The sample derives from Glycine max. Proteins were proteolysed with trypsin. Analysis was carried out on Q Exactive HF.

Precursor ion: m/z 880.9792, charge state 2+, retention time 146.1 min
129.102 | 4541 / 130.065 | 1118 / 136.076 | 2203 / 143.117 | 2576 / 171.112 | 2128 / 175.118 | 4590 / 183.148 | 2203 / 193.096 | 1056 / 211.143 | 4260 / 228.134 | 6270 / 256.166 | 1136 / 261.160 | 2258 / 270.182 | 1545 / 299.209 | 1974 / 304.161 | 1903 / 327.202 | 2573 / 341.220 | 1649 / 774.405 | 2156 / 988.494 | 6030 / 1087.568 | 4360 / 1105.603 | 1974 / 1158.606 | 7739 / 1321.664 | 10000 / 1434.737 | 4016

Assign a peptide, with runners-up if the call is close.
AVGVLYAVVDDIIEER
ID confidence: high, 99%

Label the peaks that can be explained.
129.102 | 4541 ? / 130.065 | 1118 ? / 136.076 | 2203 immonium Y / 143.117 | 2576 a2 / 171.112 | 2128 b2 / 175.118 | 4590 y1 / 183.148 | 2203 ? / 193.096 | 1056 ? / 211.143 | 4260 ? / 228.134 | 6270 b3 / 256.166 | 1136 int. VGV / 261.160 | 2258 ? / 270.182 | 1545 int. GVL / 299.209 | 1974 a4 / 304.161 | 1903 y2 / 327.202 | 2573 b4 / 341.220 | 1649 ? / 774.405 | 2156 y6 / 988.494 | 6030 y8 / 1087.568 | 4360 y9 / 1105.603 | 1974 ? / 1158.606 | 7739 y10 / 1321.664 | 10000 y11 / 1434.737 | 4016 y12

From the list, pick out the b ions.
b2, b3 and b4.